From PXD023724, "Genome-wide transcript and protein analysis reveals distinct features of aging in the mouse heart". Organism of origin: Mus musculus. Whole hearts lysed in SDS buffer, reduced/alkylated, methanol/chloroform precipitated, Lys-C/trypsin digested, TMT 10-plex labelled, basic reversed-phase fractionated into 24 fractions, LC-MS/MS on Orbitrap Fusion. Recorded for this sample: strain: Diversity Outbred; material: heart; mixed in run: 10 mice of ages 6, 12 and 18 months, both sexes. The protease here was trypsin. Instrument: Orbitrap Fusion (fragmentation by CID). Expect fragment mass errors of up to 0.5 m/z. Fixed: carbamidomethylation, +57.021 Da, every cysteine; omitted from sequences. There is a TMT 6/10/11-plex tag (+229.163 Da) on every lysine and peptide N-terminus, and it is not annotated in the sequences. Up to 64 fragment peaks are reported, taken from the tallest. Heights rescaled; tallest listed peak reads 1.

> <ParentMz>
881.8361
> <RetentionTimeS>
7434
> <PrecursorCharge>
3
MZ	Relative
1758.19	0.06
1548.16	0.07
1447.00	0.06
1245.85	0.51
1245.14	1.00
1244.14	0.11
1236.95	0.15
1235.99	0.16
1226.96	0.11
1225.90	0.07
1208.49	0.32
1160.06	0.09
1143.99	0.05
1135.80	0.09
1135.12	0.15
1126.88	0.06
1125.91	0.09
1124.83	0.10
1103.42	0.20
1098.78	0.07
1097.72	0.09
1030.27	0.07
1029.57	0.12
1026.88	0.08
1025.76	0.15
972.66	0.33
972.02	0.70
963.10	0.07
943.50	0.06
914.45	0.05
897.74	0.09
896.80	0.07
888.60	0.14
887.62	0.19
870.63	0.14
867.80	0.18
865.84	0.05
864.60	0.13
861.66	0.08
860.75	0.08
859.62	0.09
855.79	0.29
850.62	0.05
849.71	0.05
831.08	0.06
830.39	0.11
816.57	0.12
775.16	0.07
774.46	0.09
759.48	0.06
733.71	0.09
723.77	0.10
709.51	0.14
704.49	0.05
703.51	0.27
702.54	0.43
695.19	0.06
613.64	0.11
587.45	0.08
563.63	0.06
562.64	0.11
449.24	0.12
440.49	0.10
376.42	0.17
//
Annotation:
| m/z | ion |
|---|---|
| 376.42 | y1 |
| 733.71 | y2 |
| 896.80 | y3 |
| 449.24 | y3(2+) |
| 1025.76 | y4 |
| 1124.83 | y5 |
| 1225.90 | y6 |
| 613.64 | y6(2+) |
| 695.19 | y7(2+) |
| 723.77 | y8(2+) |
| 943.50 | y13(2+) |
| 972.02 | y14(2+) |
| 1029.57 | y15(2+) |
| 440.49 | b2 |
| 587.45 | b3 |
| 702.54 | b4 |
| 759.48 | b5 |
| 816.57 | b6 |
| 887.62 | b7 |
| 1097.72 | b9 |
| 859.62 | a7 |
| 1026.88 | y4 M+1 |
| 1098.78 | b9 M+1 |
Top candidate: PLFDGGAPITGYTVEYKK
Assignment confidence: 0.99
Modified residues: only the fixed ones; Molecular formula: C116[13C]12H198N23[15N]3O33; Error: -2.4 ppm; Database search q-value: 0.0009; Order taken from the database: P1-L2, P8-I9